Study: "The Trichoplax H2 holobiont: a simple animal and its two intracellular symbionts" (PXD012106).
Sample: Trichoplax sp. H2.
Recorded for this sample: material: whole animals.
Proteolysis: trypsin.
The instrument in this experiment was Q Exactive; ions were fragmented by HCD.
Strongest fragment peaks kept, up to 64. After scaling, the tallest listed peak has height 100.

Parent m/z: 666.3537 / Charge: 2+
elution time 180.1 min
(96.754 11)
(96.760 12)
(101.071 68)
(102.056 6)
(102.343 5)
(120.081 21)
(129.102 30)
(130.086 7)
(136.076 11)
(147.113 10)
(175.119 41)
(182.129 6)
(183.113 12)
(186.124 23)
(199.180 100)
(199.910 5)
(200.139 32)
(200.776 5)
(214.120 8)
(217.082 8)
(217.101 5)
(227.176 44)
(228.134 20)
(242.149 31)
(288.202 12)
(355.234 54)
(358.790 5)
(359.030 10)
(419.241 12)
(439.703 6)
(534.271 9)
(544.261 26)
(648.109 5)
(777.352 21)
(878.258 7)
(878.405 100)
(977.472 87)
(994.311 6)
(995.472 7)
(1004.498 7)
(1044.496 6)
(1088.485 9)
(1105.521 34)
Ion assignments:
- 175.119: y1
- 288.202: y2
- 419.241: y3
- 534.271: y4
- 777.352: y6
- 878.405: y7
- 439.703: y7²⁺
- 977.472: y8
- 1105.521: y9
- 227.176: b2
- 355.234: b3
- 1044.496: b9
- 1088.485: y9-NH3
- 544.261: y9-H2O²⁺
- 199.180: a2
- 200.139: internal-QV-CO
- 228.134: internal-QV
- 242.149: internal-LQ
- 101.071: imm. Q
- 102.056: imm. E
First choice: LLQVTNEDMIR (0.99)
Formula: C56H98N16O19S | Intensity explained: 76% | Cleavages seen: 8 of 10 | Protein: Uncharacterized protein (TRIADDRAFT_37770, B3RWQ8) | Protein positions: 104-114 | Measured neutral mass: 1330.693 Da | Order not fixed by the main ion series: N6-E7